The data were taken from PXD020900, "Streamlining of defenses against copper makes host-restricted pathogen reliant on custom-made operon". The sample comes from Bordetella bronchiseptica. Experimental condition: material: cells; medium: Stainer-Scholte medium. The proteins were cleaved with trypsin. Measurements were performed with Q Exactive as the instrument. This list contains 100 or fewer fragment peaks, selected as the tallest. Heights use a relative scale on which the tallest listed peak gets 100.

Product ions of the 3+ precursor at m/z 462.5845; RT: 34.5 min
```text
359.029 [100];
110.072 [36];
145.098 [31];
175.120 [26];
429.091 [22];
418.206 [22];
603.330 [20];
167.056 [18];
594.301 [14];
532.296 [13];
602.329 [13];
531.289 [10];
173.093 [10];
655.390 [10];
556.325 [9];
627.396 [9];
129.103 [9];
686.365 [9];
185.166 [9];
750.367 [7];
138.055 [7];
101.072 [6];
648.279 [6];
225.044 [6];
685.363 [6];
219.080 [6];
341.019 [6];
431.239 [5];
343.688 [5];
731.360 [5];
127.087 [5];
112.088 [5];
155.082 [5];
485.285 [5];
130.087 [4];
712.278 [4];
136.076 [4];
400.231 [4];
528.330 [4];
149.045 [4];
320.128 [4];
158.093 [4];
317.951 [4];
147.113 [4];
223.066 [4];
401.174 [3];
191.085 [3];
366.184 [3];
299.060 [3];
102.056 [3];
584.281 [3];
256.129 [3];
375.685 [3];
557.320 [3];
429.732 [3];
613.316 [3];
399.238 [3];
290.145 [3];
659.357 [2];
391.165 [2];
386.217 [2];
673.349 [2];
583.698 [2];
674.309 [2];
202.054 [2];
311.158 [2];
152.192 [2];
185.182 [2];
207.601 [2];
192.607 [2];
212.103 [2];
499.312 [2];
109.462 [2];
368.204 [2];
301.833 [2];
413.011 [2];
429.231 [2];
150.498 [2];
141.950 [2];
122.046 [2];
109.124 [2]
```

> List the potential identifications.
RGATVAVHYNAAR
Confidence in the match: 0.99
Other possibilities: none close

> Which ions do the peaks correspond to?
175.120: y1, 431.239: y4, 594.301: y5, 731.360: y6, 366.184: y6^2, 386.217: b4, 485.285: b5, 556.325: b6, 655.390: b7, 158.093: y1-17, 368.204: b4-18, 528.330: a6, 627.396: a7, 110.072: imm(H), 112.088: imm(R-17), 136.076: imm(Y)
Another precursor seems to contribute: TAM[Oxidation]AIGADR, charge 2, m/z 461.23; its peaks: 173.093: b2, 290.145: y2, 320.128: b3, 391.165: b4, 418.206: y4, 531.289: y5, 602.329: y6